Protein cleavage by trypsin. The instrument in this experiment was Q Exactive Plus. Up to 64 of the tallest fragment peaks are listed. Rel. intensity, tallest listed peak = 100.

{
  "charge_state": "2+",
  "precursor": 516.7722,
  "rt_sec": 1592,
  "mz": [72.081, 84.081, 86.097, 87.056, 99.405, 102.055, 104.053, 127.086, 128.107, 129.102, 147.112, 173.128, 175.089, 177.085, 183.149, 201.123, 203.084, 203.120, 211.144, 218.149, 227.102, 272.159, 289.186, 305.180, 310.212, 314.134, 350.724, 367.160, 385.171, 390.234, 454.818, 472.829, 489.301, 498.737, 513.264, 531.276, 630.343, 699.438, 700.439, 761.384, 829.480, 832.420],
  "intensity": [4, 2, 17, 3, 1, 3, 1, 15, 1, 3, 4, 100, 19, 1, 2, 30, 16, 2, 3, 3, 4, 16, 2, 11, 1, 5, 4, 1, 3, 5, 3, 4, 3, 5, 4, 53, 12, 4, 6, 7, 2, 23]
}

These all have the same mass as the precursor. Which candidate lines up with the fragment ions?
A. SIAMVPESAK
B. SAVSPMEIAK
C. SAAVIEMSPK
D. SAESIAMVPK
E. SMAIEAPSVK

Answer A: SIAMVPESAK.

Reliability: very high
Annotated peaks:
173.13  a2
531.28  y5
201.12  b2
832.42  y8
175.09  int. AM-CO
86.10  immonium L/I
203.08  int. AM
272.16  b3
630.34  y6
305.18  y3
761.38  y7
314.13  int. PES
72.08  immonium V
227.10  int. PE
513.26  y5-H2O
147.11  y1
385.17  int. PESA
218.15  y2
129.10  y1-H2O
102.06  immonium E
84.08  immonium K-NH3
104.05  immonium M